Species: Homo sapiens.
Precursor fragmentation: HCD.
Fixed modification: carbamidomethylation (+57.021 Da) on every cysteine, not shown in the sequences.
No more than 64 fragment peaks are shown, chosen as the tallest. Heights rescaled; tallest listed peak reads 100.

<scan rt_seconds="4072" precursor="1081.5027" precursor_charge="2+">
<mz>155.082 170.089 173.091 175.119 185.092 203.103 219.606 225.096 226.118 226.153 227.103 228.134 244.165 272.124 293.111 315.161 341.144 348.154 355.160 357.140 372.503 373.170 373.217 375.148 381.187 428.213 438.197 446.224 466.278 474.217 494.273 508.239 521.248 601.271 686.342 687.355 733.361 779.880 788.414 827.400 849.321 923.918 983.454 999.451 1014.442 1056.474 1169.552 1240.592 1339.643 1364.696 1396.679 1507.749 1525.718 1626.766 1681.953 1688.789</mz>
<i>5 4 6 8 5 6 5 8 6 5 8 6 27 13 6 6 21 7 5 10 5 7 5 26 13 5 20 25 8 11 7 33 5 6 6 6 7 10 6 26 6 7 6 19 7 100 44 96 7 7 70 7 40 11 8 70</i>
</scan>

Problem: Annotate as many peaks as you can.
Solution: 508.24 = y5 | 827.40 = y7 +RY | 999.45 = y9 +GD | 1056.47 = y10 +G | 1169.55 = y11 +I | 1240.59 = y12 +A | 1339.64 = y13 +V | 1396.68 = y14 +G | 1525.72 = y15 +E | 1688.79 = y16 +Y | 203.10 = b2 +TT | 375.15 = b4 +DG | 474.22 = b5 +V | 185.09 = b2-H2O | 357.14 = b4-H2O | 446.22 = a5 | 155.08 = int(PG) | 228.13 = int(GVA) | 272.12 = int(DGV) | 293.11 = int(YE) | 373.17 = int(TDGV)

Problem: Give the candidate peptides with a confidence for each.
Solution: TTDGVYEGVAIGGDRYPGSTF (0.99)

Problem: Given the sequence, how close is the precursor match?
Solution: Against the calculated m/z of 1081.5055, the error is -2.6 ppm.

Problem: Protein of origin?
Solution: ATP-citrate synthase (ACLY, P53396), residues 677 to 697.

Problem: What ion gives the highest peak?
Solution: Ion: y10. m/z: 1056.474. Corresponds to the last 10 residues (GGDRYPGSTF), charge 1+.